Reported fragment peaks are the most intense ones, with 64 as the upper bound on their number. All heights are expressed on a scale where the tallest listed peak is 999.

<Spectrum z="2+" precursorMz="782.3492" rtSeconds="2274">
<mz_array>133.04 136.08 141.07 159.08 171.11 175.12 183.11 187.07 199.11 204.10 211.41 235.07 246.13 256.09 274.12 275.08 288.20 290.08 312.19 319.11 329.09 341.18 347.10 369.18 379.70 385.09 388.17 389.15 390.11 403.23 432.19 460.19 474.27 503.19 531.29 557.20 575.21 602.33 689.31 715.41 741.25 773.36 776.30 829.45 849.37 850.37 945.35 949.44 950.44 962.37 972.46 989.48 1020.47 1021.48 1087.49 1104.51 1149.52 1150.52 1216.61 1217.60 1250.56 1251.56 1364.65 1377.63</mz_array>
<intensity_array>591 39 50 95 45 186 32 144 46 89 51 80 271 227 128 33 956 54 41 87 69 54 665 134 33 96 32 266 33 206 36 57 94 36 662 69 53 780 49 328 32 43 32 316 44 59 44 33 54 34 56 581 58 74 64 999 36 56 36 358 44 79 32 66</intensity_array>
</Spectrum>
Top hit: GEC(+57.02)LDC(+57.02)NLAGADLR, 0.99
Chemical formula: C61H102N20O24S2 | Theoretical neutral mass: 1562.6817 Da | Error: +1.4 ppm | Intensity explained: 83% | Bonds covered: 12 of 13 | Protein match: Uncharacterized protein slr0516 (slr0516, Q55837) | Protein positions: 38-51 | Observed mass: 1562.684 Da | Residues whose order the peaks leave open: G1-E2
Peak labels: 1104.51 y10+, 288.20 y2+, 602.33 y6+, 347.10 b3+, 531.29 y5+, 133.04 imm C(cam), 989.48 y9+, 1217.60 y11+, 715.41 y7+, 829.45 y8+, 246.13 int C(+57.02)L-CO, 389.15 int C(+57.02)LD, 403.23 y3+, 175.12 y1+, 187.07 b2+, 274.12 int C(+57.02)L, 159.08 a2+, 474.27 y4+, 319.11 a3+, 557.20 b5-H2O+, 329.09 b3-H2O+, 1377.63 y12+, 1087.49 y10-NH3+, 460.19 b4+, 972.46 y9-NH3+, 290.08 int EC(+57.02), 575.21 b5+, 689.31 y12++, 945.35 b8-NH3+, 503.19 int LDC(+57.02)N, 432.19 a4+, 962.37 b8+, 390.11 int DC(+57.02)N, 275.08 int C(+57.02)N, 388.17 int C(+57.02)NL

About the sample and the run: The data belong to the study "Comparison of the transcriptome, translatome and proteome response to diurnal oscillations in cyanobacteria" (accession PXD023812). Sample organism: Synechocystis sp. PCC 6803 substr. GT-I. The protease here was trypsin. Fragment spectra were generated by HCD and measured on Q Exactive HF.